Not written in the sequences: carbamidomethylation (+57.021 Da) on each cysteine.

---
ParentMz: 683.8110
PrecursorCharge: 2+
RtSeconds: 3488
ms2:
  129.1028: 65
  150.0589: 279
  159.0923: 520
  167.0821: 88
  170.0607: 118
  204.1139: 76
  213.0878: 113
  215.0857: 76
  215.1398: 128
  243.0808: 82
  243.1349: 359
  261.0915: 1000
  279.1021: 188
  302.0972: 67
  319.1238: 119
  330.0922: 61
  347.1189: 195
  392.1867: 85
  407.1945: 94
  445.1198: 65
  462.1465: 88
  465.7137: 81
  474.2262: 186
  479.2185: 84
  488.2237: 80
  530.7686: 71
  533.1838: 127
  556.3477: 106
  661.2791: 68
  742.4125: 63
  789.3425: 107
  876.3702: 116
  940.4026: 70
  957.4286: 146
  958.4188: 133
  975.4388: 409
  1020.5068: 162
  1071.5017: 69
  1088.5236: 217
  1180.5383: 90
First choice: WCDAKQSVIEM
Conf.: very strong
Error: +1.3 ppm | Intensity explained: 76% | Backbone bonds with an ion: 10 of 10 | From protein: Pro-epidermal growth factor (EGF, P01133) | Protein positions: 658-668 | Species: Homo sapiens | Neutral mass: 1365.607 Da
Peaks accounted for: {"261.0915": "y2-H2O", "159.0923": "immonium W", "975.4388": "b8", "243.1349": "IE internal", "150.0589": "y1", "1088.5236": "b9", "347.1189": "b2", "279.1021": "y2", "1020.5068": "y9", "957.4286": "b8-H2O", "958.4188": "b8-NH3", "215.1398": "IE-CO internal", "533.1838": "b4", "319.1238": "a2", "876.3702": "b7", "789.3425": "b6", "1180.5383": "y10", "462.1465": "b3", "392.1867": "y3", "479.2185": "b8-H2O^2", "488.2237": "b8^2", "1071.5017": "b9-NH3", "661.2791": "b5"}

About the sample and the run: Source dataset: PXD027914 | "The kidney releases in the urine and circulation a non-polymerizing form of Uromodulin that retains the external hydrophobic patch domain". The sample was taken from Homo sapiens. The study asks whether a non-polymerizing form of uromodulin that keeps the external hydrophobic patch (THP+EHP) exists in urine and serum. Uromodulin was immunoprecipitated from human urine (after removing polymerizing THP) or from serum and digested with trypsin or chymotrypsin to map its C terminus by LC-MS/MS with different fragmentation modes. Sample details: method: Orbitrap Fusion Lumos, chymotrypsin digest, EThcD. The sample was digested using chymotrypsin. The fragmentation method was HCD.